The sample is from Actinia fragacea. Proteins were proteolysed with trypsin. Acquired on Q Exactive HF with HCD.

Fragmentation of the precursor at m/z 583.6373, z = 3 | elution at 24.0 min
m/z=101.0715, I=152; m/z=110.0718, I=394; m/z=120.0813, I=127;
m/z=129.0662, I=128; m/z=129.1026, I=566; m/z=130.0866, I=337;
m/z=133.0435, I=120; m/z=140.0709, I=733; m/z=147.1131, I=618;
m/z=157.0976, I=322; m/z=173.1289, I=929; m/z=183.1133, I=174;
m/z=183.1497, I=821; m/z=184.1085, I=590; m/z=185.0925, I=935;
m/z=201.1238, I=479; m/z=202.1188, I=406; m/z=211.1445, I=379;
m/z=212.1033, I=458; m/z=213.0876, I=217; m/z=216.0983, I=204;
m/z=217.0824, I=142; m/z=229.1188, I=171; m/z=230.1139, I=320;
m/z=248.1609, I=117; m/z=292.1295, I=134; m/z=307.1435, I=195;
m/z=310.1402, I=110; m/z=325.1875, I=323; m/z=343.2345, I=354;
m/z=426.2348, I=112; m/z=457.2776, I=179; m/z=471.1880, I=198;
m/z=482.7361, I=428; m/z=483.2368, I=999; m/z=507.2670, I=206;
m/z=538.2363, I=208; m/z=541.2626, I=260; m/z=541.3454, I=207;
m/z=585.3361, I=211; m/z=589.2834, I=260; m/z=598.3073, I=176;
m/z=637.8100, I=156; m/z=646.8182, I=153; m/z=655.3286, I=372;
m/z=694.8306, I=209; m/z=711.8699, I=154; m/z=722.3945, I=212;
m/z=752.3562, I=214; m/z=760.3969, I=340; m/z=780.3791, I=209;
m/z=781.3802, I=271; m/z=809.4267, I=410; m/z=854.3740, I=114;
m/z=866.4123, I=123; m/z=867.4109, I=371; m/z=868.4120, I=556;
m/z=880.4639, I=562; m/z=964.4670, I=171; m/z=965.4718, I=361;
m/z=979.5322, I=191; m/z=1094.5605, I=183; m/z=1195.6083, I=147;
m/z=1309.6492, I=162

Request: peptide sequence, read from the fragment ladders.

A precursor at m/z 583.6373 with charge 3+ means a neutral mass of 1747.890 Da.

In the y series, reading runs from the C-terminus and begins at water plus a proton (19.018):
y1 147.1131: +128.0953 = K
y3 343.2345: +196.1214 = a gap that could be P + V
y4 457.2776: +114.0431 = N
y5 585.3361: +128.0585 = Q
y6 722.3945: +137.0584 = H
y7 809.4267: +87.0322 = S
y8 880.4639: +71.0372 = A
y9 979.5322: +99.0683 = V
y10 1094.5605: +115.0283 = D
y11 1195.6083: +101.0478 = T
y12 1309.6492: +114.0409 = N
Between the last y ion and the whole peptide (MH+): 439.25 = an open gap

Partial sequence: [gap 439.25]NTDVASHQN[gap 196.1214]K.

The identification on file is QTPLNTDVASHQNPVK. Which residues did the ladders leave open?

QTPL accounts for the 439.25 gap (calc. 439.243).
PV accounts for the 196.1214 gap (calc. 196.121).
Its calculated mass is 1747.885 Da, and the precursor gives 1747.890.

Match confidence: near certain
Fragment assignments:
mz,ion
147.1131,y(1)
129.1026,y(1)-H2O
880.4639,y(8)
212.1033,b(2)-H2O
809.4267,y(7)
202.1188,a(2)
110.0718,immonium H
343.2345,y(3)
760.3969,y(14)²⁺
130.0866,y(1)-NH3
325.1875,internal PLN
230.1139,b(2)
541.2626,internal PLNTD
213.0876,b(2)-NH3
752.3562,b(14)²⁺
722.3945,y(6)
585.3361,y(5)
694.8306,b(13)-H2O²⁺
507.2670,y(14)³⁺
979.5322,y(9)
1094.5605,y(10)
457.2776,y(4)
598.3073,y(11)²⁺
1309.6492,y(12)
637.8100,b(12)-H2O²⁺
711.8699,y(13)²⁺
646.8182,b(12)²⁺
101.0715,a(1)
1195.6083,y(11)
426.2348,internal TPLN
310.1402,b(3)-NH3